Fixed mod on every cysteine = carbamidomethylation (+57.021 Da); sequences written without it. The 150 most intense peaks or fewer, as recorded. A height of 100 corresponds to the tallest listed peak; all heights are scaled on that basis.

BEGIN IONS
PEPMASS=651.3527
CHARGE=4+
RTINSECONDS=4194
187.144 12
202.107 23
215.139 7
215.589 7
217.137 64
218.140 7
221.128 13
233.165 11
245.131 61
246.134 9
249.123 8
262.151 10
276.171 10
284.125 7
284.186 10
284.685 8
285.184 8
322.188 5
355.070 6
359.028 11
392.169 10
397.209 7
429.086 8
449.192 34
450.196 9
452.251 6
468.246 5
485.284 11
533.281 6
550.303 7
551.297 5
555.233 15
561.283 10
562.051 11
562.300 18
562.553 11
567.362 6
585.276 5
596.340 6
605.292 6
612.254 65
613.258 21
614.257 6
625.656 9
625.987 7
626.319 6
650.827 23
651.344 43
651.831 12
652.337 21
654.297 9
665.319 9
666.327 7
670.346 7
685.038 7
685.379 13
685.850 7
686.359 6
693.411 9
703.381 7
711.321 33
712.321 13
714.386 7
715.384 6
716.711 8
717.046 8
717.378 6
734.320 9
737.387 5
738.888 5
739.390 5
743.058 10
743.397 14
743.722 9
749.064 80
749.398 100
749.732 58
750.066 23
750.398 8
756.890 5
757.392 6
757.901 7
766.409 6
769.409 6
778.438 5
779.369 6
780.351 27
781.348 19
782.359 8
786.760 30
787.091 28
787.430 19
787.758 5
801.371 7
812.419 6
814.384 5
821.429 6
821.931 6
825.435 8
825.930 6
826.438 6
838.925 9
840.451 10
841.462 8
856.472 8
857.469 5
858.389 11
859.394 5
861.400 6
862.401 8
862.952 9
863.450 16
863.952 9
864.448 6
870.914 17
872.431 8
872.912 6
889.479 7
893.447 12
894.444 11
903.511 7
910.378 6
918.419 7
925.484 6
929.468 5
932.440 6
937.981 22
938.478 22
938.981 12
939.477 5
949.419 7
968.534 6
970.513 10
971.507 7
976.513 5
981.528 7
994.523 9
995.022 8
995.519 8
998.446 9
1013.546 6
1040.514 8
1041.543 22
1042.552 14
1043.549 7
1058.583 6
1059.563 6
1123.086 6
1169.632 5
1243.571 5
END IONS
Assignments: 670.346 y6+ | 769.409 y7+ +V | 840.451 y8+ +A | 968.534 y9+ +K | 756.890 y15++ | 825.435 y16++ +H | 889.479 y17++ +K | 981.528 y19++ +LA | 716.711 y21+++ +GE | 1123.086 y22++ +P | 749.064 y22+++ | 562.051 y22++++ | 786.760 y23+++ +L | 245.131 b2+ +LM | 738.888 b14++ | 217.137 a2+ | 284.125 int. PGE | 397.209 int. LPGE | 468.246 int. PGELA | 596.340 int. PGELAK | 218.140 a2+ isotope | 246.134 b2+ isotope | 562.300 y22++++ isotope | 562.553 y22++++ 2nd isotope | 717.046 y21+++ isotope | 717.378 y21+++ 2nd isotope | 739.390 b14++ isotope | 749.398 y22+++ isotope | 749.732 y22+++ 2nd isotope | 750.066 y22+++ 3rd isotope | 757.392 y15++ isotope | 757.901 y15++ 2nd isotope | 787.091 y23+++ isotope | 787.430 y23+++ 2nd isotope | 787.758 y23+++ 3rd isotope | 825.930 y16++ isotope | 826.438 y16++ 2nd isotope | 841.462 y8+ isotope
Candidate: LMLPGELAKHAVSEGTKAVTKFTSS 0.90
Modified residues: none | Precursor error: -0.7 ppm | Intensity explained: 37% | Source protein: Histone H2B (Esi_0037_0094, D7FWI8) | Measured neutral mass: 2601.382 Da

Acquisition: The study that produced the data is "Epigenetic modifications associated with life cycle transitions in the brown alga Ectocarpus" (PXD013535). This one is from Ectocarpus siliculosus. Experimental condition: strain: Ec32; material: histones from isolated nuclei; extract: acid-extracted histones, SDS-PAGE gel band, protease digest. Digestion: trypsin. Instrument = Q Exactive HF-X; fragmentation = HCD.